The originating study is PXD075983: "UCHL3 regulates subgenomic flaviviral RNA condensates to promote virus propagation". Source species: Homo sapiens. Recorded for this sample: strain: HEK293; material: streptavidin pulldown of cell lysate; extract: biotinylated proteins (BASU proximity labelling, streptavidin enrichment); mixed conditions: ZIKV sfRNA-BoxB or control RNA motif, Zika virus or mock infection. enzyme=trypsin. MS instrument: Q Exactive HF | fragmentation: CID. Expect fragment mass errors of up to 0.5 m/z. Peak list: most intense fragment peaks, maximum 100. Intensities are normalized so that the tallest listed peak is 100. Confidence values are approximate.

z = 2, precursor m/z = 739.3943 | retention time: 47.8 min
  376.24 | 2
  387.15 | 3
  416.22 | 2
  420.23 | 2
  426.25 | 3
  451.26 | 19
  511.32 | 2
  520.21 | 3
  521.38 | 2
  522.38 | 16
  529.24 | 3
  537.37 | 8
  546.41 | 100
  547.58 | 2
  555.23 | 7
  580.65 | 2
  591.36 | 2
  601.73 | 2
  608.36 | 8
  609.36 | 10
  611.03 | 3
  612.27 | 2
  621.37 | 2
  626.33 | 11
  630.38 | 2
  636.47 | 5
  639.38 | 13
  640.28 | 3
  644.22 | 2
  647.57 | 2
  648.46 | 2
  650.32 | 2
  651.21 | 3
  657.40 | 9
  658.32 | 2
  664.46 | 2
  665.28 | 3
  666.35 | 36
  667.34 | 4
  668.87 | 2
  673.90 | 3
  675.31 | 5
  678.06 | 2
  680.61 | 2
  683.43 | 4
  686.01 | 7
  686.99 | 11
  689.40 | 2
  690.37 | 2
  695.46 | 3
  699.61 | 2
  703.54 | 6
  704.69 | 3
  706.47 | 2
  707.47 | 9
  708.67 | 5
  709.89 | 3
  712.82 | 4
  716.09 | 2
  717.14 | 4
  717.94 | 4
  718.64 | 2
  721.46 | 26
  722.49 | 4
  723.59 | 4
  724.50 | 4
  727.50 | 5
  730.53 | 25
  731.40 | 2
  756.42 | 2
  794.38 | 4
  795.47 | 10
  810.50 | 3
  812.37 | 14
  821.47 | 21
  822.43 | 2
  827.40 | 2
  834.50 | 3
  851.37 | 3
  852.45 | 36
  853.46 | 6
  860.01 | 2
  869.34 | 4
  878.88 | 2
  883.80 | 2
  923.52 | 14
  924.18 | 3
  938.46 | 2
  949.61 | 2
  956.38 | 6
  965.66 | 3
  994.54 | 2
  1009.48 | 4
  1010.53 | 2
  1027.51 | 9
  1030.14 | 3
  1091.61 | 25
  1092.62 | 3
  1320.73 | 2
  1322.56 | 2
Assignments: 451.26 = y1 +K[TMTpro] | 522.38 = y2 +A | 609.36 = y3 +S | 666.35 = y4 +G | 795.47 = y5 +E | 852.45 = y6 +G | 923.52 = y7 +A | 994.54 = y8 +A | 1091.61 = y9 +P | 546.41 = y9++ | 639.38 = y11++ +GE | 387.15 = b4 | 555.23 = b6 +PA | 626.33 = b7 +A | 683.43 = b8 +G | 812.37 = b9 +E | 869.34 = b10 +G | 956.38 = b11 +S | 1027.51 = b12 +A | 648.46 = y4-H2O | 834.50 = y6-H2O | 686.99 = y12-H2O++ | 608.36 = b7-H2O | 665.28 = b8-H2O | 794.38 = b9-H2O | 851.37 = b10-H2O | 938.46 = b11-H2O | 1009.48 = b12-H2O | 537.37 = y9-H2O++ or b6-H2O | 730.53 = prec-H2O++ | 667.34 = y4 isotope | 853.46 = y6 isotope | 1010.53 = b12-H2O isotope | 1092.62 = y9 isotope
Best candidate: SLGEPAAGEGSAK[TMTpro]
Match probability: 0.99
Alternative assignments: none close
Monoisotopic mass: 1476.7745 Da | Precursor mass error: -0.3 ppm | Explained intensity: 64% | Backbone bonds with an ion: 10 of 12 | Protein: Ribonuclease P protein subunit p25 (RPP25, Q9BUL9) | Organism: Homo sapiens | Measured neutral mass: 1476.774 Da | Order not fixed by the main ion series: S1-L2, G3-E4